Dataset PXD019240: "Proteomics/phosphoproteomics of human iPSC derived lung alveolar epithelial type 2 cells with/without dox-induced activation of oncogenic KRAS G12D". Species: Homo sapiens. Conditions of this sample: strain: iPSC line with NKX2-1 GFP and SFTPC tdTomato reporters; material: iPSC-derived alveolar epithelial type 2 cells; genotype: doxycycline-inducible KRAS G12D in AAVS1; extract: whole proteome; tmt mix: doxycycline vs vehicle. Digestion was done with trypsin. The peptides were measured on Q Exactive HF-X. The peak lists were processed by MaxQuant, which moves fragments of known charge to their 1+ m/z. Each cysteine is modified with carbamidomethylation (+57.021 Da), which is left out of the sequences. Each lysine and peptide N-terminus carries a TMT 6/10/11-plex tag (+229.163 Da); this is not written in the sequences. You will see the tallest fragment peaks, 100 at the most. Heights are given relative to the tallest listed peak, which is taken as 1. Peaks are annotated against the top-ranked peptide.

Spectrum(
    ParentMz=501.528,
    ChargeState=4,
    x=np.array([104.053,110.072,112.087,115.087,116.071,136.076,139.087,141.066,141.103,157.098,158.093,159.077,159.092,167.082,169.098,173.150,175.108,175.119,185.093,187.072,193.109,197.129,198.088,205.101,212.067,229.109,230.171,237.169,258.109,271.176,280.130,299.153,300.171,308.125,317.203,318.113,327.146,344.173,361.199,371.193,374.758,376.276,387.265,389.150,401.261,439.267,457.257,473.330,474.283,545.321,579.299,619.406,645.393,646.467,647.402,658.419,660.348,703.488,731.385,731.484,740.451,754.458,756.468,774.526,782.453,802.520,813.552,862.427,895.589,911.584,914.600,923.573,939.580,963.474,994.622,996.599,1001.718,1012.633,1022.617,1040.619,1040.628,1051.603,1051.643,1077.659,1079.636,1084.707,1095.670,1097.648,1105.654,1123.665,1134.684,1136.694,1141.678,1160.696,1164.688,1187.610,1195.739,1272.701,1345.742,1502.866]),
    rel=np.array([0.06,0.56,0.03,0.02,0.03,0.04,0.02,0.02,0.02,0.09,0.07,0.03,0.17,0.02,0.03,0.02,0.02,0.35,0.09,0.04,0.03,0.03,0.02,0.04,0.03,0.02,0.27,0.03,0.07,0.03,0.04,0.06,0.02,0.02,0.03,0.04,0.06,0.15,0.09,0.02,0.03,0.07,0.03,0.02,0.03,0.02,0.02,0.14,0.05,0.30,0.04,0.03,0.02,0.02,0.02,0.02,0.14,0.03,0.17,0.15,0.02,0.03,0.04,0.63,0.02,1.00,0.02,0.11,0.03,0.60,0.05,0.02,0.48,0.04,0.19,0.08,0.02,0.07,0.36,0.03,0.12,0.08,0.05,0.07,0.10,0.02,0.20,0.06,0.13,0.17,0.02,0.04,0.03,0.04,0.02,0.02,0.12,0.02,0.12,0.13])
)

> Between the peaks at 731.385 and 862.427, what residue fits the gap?
Gap 131.042: methionine (M), residue mass 131.040.

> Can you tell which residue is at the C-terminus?
Arginine, R.

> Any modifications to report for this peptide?
No, nothing to report.

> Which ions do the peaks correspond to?
* 175.119 = y1 +R
* 361.199 = y2 +W
* 474.283 = y3 +L
* 545.321 = y4 +A
* 660.348 = y5 +D
* 731.385 = y6 +A
* 862.427 = y7 +M
* 963.474 = y8 +T
* 317.203 = b1 +S
* 731.484 = b3 +KG
* 802.520 = b4 +A
* 939.580 = b5 +H
* 1040.628 = b6 +T
* 1141.678 = b7 +T
* 158.093 = y1-NH3
* 344.173 = y2-NH3
* 457.257 = y3-NH3
* 1022.617 = b6-H2O
* 1123.665 = b7-H2O
* 646.467 = a2
* 703.488 = a3
* 774.526 = a4
* 911.584 = a5
* 1012.633 = a6
* 159.077 = internal-AD-CO
* 187.072 = internal-AD
* 258.109 = internal-ADA
* 300.171 = internal-LW
* 318.113 = internal-MAD
* 371.193 = internal-ADAL
* 389.150 = internal-MADA
* 104.053 = imm M
* 110.072 = imm H
* 112.087 = imm R-NH3
* 159.092 = imm W
* 230.171 = intact tag

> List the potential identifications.
SKGAHTTMADALWR - very high, 99%

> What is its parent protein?
Protein polybromo-1 (PBRM1, Q86U86), residues 1655 to 1668.

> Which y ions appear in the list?
y1, y2, y3, y4, y5, y6, y7 and y8.